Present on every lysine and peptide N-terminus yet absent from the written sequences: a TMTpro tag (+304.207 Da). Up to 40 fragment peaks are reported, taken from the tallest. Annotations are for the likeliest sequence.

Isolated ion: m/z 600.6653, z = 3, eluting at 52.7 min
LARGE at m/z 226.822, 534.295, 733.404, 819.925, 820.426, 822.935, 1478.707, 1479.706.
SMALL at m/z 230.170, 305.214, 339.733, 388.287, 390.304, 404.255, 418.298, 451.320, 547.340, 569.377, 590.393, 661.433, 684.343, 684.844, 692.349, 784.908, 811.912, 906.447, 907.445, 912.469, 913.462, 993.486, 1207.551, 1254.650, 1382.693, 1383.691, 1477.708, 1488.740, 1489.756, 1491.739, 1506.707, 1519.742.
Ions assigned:
tag ion	305.21
y(3)++	339.73
a(1)+	390.30
y(4)++	404.26
b(1)+	418.30
y(1)+	451.32
y(6)++	534.30
b(2)+	547.34
y(3)-NH3+	661.43
b(4)+	733.40
b(6)+	993.49
y(9)+	1382.69
y(9)+ iso1	1383.69
Match: IEADMEEARK 99%
Modifications: only the fixed ones; Bonds covered: 6 of 9; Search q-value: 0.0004; Order taken from the database: A3-D4, M5-E6, A8-R9

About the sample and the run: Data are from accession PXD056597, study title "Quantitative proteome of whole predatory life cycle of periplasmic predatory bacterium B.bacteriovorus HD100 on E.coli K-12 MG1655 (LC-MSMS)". Sample organism: Bdellovibrio bacteriovorus HD100. The study measures the proteome of the predatory bacterium Bdellovibrio bacteriovorus HD100 across its whole predatory life cycle on Escherichia coli K-12 MG1655 prey, sampling from 15 min to 7 h after mixing, plus attack-phase predator and prey-only controls. Each biological replicate (five in total) was TMTpro 18-plex labelled with a pooled reference, then fractionated at high pH before LC-MS/MS. Conditions of this sample: strain: HD100 and K-12 MG1655; material: cell pellet; genotype: wild type; medium: Ca/HEPES buffer. Cleaved with trypsin. What were the spectra measured on? Orbitrap Fusion Lumos.